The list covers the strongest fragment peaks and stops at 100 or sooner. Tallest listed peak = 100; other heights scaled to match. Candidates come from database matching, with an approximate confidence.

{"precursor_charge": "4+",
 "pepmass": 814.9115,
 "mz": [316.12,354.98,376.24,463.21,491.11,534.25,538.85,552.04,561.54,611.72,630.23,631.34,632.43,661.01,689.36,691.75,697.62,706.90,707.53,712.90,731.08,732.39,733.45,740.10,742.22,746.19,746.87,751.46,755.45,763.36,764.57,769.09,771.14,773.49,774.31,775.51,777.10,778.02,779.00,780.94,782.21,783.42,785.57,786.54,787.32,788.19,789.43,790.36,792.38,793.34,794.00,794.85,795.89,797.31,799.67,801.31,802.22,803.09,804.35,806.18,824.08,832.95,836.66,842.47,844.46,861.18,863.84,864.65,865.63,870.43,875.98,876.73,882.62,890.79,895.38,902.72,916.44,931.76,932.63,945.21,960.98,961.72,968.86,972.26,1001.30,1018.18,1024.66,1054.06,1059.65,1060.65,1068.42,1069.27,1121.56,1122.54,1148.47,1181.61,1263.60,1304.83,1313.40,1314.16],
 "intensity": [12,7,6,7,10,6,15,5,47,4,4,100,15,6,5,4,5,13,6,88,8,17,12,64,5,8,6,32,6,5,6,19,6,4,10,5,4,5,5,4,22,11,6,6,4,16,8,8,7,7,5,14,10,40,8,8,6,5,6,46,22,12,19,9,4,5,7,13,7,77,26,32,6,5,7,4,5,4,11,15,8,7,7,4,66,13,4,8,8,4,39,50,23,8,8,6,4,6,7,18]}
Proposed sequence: [TMT6plex]-K[TMT6plex]ASSEDPM[Oxidation]GTPSSNGNTPEYTPASK[TMT6plex] (99%)
Mods: a TMT 6/10/11-plex tag on the N-terminus, a TMT 6/10/11-plex tag on K1, oxidation on M8 and a TMT 6/10/11-plex tag on K25
Elemental formula: C129[13C]12H225N32[15N]3O50S
Calculated mass: 3255.6174 Da
From protein: Protein MSO1 (MSO1, P53604)
Position in protein: 108-132
Species: Saccharomyces cerevisiae
Fragment annotation: 631.34 is y4, 740.10 is b10 2+, 561.54 is y8 2+, 1068.42 is b17 2+, 1121.56 is y8, 732.39 is y5, 632.43 is y4 iso1, 538.85 is b6 2+, 1018.18 is b16 2+, 316.12 is y4 2+, 932.63 is b14 2+, 1059.65 is b17-H2O 2+ or b6-NH3, 1148.47 is y20 2+, 960.98 is b15 2+, 1122.54 is y8 iso1, 463.21 is y2, 895.38 is y6, 1181.61 is b19 2+, 534.25 is y3, 376.24 is y1

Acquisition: The sample was prepared from Saccharomyces cerevisiae. Conditions of this sample: run type: fraction series; method: TMT 2-plex, multinotch SPS-MS3, Orbitrap Fusion; fraction: super-fraction 1. Low-resolution MS/MS; allow 0.5 m/z on fragment masses.